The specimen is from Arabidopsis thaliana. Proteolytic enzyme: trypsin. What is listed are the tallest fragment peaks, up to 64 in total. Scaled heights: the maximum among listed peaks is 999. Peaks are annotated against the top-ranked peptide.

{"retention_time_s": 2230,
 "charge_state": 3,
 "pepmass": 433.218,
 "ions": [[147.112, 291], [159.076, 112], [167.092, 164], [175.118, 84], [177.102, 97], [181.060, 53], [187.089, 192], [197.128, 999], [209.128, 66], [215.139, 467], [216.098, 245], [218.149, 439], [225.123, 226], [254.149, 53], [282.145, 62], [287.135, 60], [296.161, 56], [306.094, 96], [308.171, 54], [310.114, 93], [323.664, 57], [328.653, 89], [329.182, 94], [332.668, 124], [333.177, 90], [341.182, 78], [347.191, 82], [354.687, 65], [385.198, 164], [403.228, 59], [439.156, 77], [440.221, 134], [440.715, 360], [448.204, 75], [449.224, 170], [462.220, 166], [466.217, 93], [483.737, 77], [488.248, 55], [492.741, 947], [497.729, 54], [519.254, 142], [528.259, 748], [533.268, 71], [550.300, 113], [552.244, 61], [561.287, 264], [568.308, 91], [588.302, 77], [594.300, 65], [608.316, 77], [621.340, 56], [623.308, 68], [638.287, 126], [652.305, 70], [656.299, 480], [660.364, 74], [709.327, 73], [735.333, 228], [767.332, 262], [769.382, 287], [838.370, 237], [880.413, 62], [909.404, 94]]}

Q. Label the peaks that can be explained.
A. 147.11 -> y1, 218.15 -> y2, 347.19 -> y3, 462.22 -> y4, 656.30 -> y5, 328.65 -> y5++, 769.38 -> y6, 385.20 -> y6++, 449.22 -> y7++, 492.74 -> y8++, 528.26 -> y9++, 329.18 -> y3-H2O, 638.29 -> y5-H2O, 880.41 -> y7-NH3, 440.22 -> y7-H2O++, 440.72 -> y7-NH3++, 483.74 -> y8-H2O++, 519.25 -> y9-H2O++, 225.12 -> b2-H2O, 296.16 -> b3-H2O, 215.14 -> a2, 159.08 -> int(AS), 216.10 -> int(SQ), 287.14 -> int(ASQ), 308.17 -> int(IH[Carbamidomethyl]), 310.11 -> int(H[Carbamidomethyl]D), 439.16 -> int(H[Carbamidomethyl]DE), 552.24 -> int(IH[Carbamidomethyl]DE)

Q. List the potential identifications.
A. ELASQIH[Carbamidomethyl]DEAK (confidence 0.90)

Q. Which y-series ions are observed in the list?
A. y1, y2, y3, y4, y5, y6, y7, y8 and y9.

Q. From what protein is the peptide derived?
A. DEAD-box ATP-dependent RNA helicase 37 (RH37, Q84W89), residues 248 to 258 (shared; other genes: 2).